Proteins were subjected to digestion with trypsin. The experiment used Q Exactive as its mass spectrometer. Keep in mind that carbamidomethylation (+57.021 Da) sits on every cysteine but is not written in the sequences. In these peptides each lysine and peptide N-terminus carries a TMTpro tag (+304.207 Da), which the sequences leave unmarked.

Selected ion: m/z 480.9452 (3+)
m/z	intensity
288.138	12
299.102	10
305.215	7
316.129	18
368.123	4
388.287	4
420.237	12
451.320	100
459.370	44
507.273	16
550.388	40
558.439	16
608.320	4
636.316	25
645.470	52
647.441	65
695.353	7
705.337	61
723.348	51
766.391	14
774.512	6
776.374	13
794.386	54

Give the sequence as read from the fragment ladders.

The precursor appears at m/z 480.9452 with charge 3+; its neutral mass is 1439.814 Da.

y ions read from the C-terminal end; the starting point is water plus a proton (19.018):
y1 451.320: +432.302 = K(+304.21)
y2 550.388: +99.068 = V
y3 647.441: +97.053 = P
Subtract the last y ion from the whole peptide (MH+): 793.38 = residues not identified by this step

Here is the b series, read from the N-terminus and starting from a proton (1.007):
b1 420.237: +419.230 = D with the terminal +304.21
b2 507.273: +87.036 = S
b3 636.316: +129.043 = E
b4 723.348: +87.032 = S
b5 794.386: +71.038 = A
Step from the final b ion to the whole peptide (MH+ - H2O): 628.42 = residues not identified by this step

The match is DSESAPVK (calculated mass 1439.812 Da).

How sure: almost certain
Peak labels:
mz,ion
305.215,tag ion
420.237,b1
451.320,y1
507.273,b2
550.388,y2
608.320,a3
636.316,b3
647.441,y3
695.353,a4
705.337,b4-H2O
723.348,b4
766.391,a5
776.374,b5-H2O
794.386,b5